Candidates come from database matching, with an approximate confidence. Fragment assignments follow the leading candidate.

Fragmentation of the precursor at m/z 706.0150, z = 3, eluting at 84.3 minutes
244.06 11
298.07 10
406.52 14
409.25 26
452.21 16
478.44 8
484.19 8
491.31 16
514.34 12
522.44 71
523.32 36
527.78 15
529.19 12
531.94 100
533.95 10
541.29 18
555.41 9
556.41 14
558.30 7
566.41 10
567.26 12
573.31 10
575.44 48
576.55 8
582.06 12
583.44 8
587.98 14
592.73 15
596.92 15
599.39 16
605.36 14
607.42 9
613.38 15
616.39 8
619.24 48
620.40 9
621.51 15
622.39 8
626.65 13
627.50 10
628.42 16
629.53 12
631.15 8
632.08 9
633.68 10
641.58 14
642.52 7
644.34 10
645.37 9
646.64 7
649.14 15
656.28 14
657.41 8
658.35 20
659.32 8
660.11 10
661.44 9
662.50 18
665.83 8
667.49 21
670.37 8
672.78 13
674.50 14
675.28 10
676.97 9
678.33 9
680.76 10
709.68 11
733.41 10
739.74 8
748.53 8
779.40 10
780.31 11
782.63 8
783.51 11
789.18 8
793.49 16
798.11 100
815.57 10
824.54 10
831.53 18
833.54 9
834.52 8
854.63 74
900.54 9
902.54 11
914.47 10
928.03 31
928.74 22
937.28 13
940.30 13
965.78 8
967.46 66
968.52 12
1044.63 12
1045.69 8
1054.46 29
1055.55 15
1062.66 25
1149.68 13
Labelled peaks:
531.94 → y9++
798.11 → b18++
854.63 → b19++
522.44 → y4
967.46 → b12
575.44 → y10++
928.03 → b20++
1054.46 → b13
409.25 → y3
1062.66 → y9
667.49 → y12++
541.29 → b6
452.21 → b5-H2O
1055.55 → b13 isotope
621.51 → y5
527.78 → b13++
1149.68 → y10
937.28 → y19++
968.52 → b12 isotope
1044.63 → y9-H2O
244.06 → b3
783.51 → b10
632.08 → y11++
1045.69 → y9-H2O isotope
748.53 → b17++
622.39 → y5 isotope
965.78 → y8
484.19 → b12++
Shortlist: {"AGDPEAGGGAALSPTDQVLFSR": "strong, 90%"}
Mods: none
Calculated mass: 2115.0233 Da
Mass error: -0.0 ppm
Intensity explained: 48%
Cleavages seen: 11 of 21
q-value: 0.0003
Measured neutral mass: 2115.023 Da
Stretches of unproven order: A1-D3, P4-A6, G7-A10, T15-Q17, S21-R22

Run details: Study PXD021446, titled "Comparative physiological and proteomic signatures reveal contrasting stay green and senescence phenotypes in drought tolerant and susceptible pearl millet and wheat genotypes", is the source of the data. The study covers Triticum aestivum and [Pennisetum] glaucum subsp. monodii. Comparative physiological and proteomic study of drought stress responses in drought-tolerant and susceptible genotypes of pearl millet (843-22B, ICTP8203) and wheat (White Fife, TRI 5630). Roots, leaves and seeds were collected from well-watered control and drought-stressed plants with four biological replicates per condition to define stay-green and senescence proteome signatures. Experimental condition: extract: total protein, SDS-PAGE pre-fractionated, in-gel tryptic digest. The digestion used trypsin. The measurements used LTQ Orbitrap Elite as the mass spectrometer and CID for fragmentation. Expect fragment mass errors of up to 0.5 m/z.